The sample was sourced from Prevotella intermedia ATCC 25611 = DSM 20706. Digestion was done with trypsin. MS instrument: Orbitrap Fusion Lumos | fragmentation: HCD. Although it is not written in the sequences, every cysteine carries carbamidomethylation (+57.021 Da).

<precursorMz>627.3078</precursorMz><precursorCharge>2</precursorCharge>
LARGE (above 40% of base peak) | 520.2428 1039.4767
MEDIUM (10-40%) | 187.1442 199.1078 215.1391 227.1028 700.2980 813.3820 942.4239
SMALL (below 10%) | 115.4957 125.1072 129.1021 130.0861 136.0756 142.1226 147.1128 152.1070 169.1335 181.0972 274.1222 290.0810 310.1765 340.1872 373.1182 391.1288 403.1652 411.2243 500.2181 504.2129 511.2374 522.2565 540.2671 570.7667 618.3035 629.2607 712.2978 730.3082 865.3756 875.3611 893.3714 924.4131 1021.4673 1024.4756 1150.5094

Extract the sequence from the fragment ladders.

The precursor's neutral mass is 1252.601 Da, given m/z 627.3078 and charge 2+.

Beginning at water plus a proton (19.018), read the y ions from the C-terminus:
y1 147.1128: +128.0950 = K
y2 310.1765: +163.0637 = Y
y3 411.2243: +101.0478 = T
y4 540.2671: +129.0428 = E
y5 700.2980: +160.0309 = C(+57.02)
y6 813.3820: +113.0840 = L/I
y7 942.4239: +129.0419 = E
y8 1039.4767: +97.0528 = P
What remains between the final y ion and the whole peptide (MH+)? 214.13 = a gap consistent with L/I + T

These steps get as far as <214.13>PELCETYK, leaving the gaps open. L is written for L/I.

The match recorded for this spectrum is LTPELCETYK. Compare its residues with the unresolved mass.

LT weighs 214.132, for the gap of 214.13.
Peptide mass: 1252.601 Da (calculated).

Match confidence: 0.99
Fragment ions: 147.1128 = y1; 310.1765 = y2; 411.2243 = y3; 540.2671 = y4; 700.2980 = y5; 813.3820 = y6; 942.4239 = y7; 1039.4767 = y8; 520.2428 = y8^2; 570.7667 = y9^2; 215.1391 = b2; 129.1021 = y1-18; 130.0861 = y1-17; 522.2565 = y4-18; 924.4131 = y7-18; 1021.4673 = y8-18; 511.2374 = y8-18^2; 187.1442 = a2; 618.3035 = precursor-18^2; 181.0972 = TP-18 internal; 199.1078 = TP internal; 227.1028 = PE internal; 274.1222 = LC internal; 290.0810 = CE internal; 340.1872 = PEL internal; 373.1182 = CET-18 internal; 391.1288 = CET internal; 403.1652 = ELC internal; 500.2181 = PELC internal; 504.2129 = LCET internal; 629.2607 = PELCE internal; 730.3082 = PELCET internal; 136.0756 = Y immonium